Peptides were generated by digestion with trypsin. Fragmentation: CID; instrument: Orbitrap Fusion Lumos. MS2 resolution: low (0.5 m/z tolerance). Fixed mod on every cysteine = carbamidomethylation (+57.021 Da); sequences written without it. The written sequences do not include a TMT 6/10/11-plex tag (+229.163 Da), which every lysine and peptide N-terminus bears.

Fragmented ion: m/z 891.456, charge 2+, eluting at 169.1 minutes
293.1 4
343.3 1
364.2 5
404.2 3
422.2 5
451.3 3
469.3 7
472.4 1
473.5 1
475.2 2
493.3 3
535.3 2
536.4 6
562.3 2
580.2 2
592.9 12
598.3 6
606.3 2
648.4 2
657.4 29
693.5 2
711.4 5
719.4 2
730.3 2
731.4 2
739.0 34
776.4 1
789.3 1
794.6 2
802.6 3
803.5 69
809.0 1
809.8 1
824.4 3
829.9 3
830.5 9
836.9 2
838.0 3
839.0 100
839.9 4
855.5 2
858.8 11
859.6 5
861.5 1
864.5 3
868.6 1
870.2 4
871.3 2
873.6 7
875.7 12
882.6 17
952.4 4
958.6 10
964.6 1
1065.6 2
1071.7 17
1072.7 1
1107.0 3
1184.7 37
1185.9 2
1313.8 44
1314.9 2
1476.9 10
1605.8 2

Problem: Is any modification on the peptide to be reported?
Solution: No modification to report.

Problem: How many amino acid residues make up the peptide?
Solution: 14 amino acid residues.

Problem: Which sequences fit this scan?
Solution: LEGSDVQLLEYEAS [99%]

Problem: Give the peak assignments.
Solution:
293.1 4 n/a
343.3 1 n/a
364.2 5 n/a
404.2 3 n/a
422.2 5 n/a
451.3 3 y4-H2O
469.3 7 y4
472.4 1 b2
473.5 1 n/a
475.2 2 n/a
493.3 3 n/a
535.3 2 n/a
536.4 6 n/a
562.3 2 n/a
580.2 2 y5-H2O
592.9 12 n/a
598.3 6 y5
606.3 2 n/a
648.4 2 n/a
657.4 29 n/a
693.5 2 n/a
711.4 5 y6
719.4 2 n/a
730.3 2 n/a
731.4 2 b5
739.0 34 n/a
776.4 1 n/a
789.3 1 n/a
794.6 2 n/a
802.6 3 a6
803.5 69 n/a
809.0 1 n/a
809.8 1 n/a
824.4 3 y7
829.9 3 n/a
830.5 9 b6
836.9 2 n/a
838.0 3 n/a
839.0 100 n/a
839.9 4 n/a
855.5 2 n/a
858.8 11 n/a
859.6 5 n/a
861.5 1 n/a
864.5 3 n/a
868.6 1 n/a
870.2 4 n/a
871.3 2 n/a
873.6 7 n/a
875.7 12 n/a
882.6 17 p-H2O^2
952.4 4 y8
958.6 10 b7
964.6 1 n/a
1065.6 2 n/a
1071.7 17 b8
1072.7 1 b8+i
1107.0 3 n/a
1184.7 37 b9
1185.9 2 b9+i
1313.8 44 b10
1314.9 2 b10+i
1476.9 10 b11
1605.8 2 n/a

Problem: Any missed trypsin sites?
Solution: No.

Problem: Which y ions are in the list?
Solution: y4, y5, y6, y7 and y8.